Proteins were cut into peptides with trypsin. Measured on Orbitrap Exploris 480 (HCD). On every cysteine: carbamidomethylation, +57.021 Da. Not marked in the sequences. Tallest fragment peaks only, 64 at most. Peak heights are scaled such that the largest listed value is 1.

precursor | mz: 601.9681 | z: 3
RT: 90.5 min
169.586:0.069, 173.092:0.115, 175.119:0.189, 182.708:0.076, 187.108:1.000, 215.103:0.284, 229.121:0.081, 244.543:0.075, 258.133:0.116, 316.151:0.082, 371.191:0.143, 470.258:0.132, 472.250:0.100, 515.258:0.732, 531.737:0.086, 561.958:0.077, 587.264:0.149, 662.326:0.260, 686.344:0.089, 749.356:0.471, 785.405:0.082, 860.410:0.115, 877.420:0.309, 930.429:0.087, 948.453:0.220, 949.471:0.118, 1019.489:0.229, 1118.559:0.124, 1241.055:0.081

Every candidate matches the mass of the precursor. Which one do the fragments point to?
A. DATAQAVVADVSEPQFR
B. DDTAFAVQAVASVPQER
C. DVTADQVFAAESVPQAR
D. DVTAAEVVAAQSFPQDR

D, namely DVTAAEVVAAQSFPQDR.

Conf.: firm, 99%
Labelled peaks:
y1+ 175.119
y4+ 515.258
y4++ 258.133
y5+ 662.326
y6+ 749.356
y7+ 877.420
y8+ 948.453
y9+ 1019.489
y10+ 1118.559
b2+ 215.103
b3+ 316.151
b6+ 587.264
b7+ 686.344
b8+ 785.405
a2+ 187.108
internal-TA 173.092
internal-EV 229.121
internal-AAEV 371.191